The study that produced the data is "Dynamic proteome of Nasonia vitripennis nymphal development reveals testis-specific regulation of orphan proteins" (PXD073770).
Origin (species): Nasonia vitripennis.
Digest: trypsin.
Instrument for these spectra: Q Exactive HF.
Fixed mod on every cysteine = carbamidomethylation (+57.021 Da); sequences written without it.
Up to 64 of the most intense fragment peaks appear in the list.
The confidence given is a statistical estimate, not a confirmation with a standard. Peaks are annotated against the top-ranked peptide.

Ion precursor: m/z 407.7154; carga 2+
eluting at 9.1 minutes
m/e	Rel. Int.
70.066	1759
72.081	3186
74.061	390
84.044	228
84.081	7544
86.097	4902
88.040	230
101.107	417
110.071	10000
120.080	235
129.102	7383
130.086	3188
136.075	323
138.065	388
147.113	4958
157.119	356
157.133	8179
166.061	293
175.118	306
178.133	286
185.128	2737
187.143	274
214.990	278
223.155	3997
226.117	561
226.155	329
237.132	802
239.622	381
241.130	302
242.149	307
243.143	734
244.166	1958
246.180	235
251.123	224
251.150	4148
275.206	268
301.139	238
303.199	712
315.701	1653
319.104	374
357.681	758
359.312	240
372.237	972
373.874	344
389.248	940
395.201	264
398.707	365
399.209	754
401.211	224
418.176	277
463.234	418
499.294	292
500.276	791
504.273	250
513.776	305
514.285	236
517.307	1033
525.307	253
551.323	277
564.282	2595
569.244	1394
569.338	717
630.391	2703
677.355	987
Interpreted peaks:
y1 +K	147.11
y2 +V	246.18
y3 +G	303.20
y4 +C	463.23
y5 +T	564.28
y6 +L	677.36
b2 +HL	251.15
b5 +TCG	569.24
y1-H2O	129.10
y1-NH3	130.09
a2	223.16
p-H2O++	398.71
p-NH3++	399.21
internal TCG	319.10
internal TCGV	418.18
imm(V)	72.08
imm(T)	74.06
imm(K-NH3)	84.08
imm(L/I)	86.10
imm(K)	101.11
imm(H)	110.07
Putative IDs:
- HLTCGVK, probability 0.99
Modified residues: only the fixed ones
Formula: C34H59N11O10S
Monoisotopic mass: 813.4167 Da
Cleavages seen: 6 of 6
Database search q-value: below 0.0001
Protein: Nuclear migration protein nudC (100114153, A0A7M7IMM4)
Residues: 212-218
Measured neutral mass: 813.416 Da
Order not fixed by the main ion series: none